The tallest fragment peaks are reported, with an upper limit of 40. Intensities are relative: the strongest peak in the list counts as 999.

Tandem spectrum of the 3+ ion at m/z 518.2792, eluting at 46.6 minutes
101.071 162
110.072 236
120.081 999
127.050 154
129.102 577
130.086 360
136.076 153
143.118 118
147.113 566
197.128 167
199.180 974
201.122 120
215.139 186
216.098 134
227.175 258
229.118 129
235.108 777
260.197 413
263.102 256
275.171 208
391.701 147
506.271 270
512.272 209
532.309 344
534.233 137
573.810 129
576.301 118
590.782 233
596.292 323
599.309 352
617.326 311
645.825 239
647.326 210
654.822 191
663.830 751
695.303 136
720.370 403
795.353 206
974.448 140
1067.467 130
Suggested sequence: LLEWHRAN[Deamidated]SANLK [80%]; LLEWHRANSAN[Deamidated]LK [10%]
Too few site-determining ions to place the modification firmly.
Observed mass: 1551.816 Da
Peak identities for the leading candidate:
101.071 162 n/a
110.072 236 Imm-H
120.081 999 n/a
127.050 154 n/a
129.102 577 y1-H2O
130.086 360 y1-NH3
136.076 153 n/a
143.118 118 n/a
147.113 566 y1
197.128 167 n/a
199.180 974 a2
201.122 120 n/a
215.139 186 n/a
216.098 134 n/a
227.175 258 b2
229.118 129 n/a
235.108 777 n/a
260.197 413 y2
263.102 256 n/a
275.171 208 n/a
391.701 147 n/a
506.271 270 y9 2+
512.272 209 precursor-H2O 3+
532.309 344 y5
534.233 137 n/a
573.810 129 n/a
576.301 118 n/a
590.782 233 n/a
596.292 323 n/a
599.309 352 y10 2+
617.326 311 n/a
645.825 239 n/a
647.326 210 n/a
654.822 191 y11-H2O 2+
663.830 751 y11 2+
695.303 136 n/a
720.370 403 y12 2+
795.353 206 n/a
974.448 140 n/a
1067.467 130 n/a

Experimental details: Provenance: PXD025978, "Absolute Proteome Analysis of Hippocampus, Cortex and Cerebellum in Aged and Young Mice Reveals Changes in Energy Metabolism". Source species: Mus musculus. Experimental condition: strain: C57BL/10J; extract: SDS lysate, MED FASP LysC and trypsin digest. The peptides result from digestion with trypsin. Precursors were fragmented using HCD; instrument: Q Exactive HF.